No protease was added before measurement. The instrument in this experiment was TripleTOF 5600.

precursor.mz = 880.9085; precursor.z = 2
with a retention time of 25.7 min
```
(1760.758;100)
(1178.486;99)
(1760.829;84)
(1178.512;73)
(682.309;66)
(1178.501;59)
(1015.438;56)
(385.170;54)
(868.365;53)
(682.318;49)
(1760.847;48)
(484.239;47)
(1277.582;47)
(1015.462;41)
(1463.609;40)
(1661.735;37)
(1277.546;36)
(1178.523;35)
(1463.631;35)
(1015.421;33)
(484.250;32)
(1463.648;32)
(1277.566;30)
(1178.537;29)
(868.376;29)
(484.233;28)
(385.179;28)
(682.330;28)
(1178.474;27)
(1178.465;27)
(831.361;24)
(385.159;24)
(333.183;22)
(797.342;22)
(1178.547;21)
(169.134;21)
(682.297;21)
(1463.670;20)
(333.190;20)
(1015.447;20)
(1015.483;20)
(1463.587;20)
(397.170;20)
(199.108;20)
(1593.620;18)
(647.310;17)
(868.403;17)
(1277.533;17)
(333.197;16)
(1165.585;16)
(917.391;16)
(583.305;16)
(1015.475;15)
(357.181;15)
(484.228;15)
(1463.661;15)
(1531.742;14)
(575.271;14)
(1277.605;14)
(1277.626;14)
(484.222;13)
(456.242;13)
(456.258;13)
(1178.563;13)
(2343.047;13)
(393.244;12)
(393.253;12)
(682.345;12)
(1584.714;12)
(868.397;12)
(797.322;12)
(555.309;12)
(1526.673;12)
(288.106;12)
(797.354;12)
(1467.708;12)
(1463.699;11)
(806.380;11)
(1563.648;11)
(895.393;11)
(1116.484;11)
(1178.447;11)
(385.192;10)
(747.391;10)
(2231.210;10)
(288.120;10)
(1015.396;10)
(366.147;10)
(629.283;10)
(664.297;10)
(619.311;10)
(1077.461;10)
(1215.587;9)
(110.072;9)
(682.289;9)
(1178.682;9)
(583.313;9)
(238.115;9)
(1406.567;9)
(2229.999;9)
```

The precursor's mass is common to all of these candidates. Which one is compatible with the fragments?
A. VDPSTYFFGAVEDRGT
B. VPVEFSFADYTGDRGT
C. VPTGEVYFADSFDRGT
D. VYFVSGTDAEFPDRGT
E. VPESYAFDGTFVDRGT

Pick C, VPTGEVYFADSFDRGT. The number of matched b and y ions is 4 for A, 4 for B, 13 for C, 4 for D and 6 for E.

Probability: 0.99
Peak identities: y3 = 333.190, y6 = 682.318, y7 = 797.342, y8 = 868.376, y9 = 1015.447, y10 = 1178.512, y11 = 1277.582, y13 = 1463.648, y15 = 1661.735, y15++ = 831.361, b5 = 484.239, b6 = 583.305, b14 = 1584.714, y6-H2O = 664.297, a2 = 169.134, a5 = 456.242, a6 = 555.309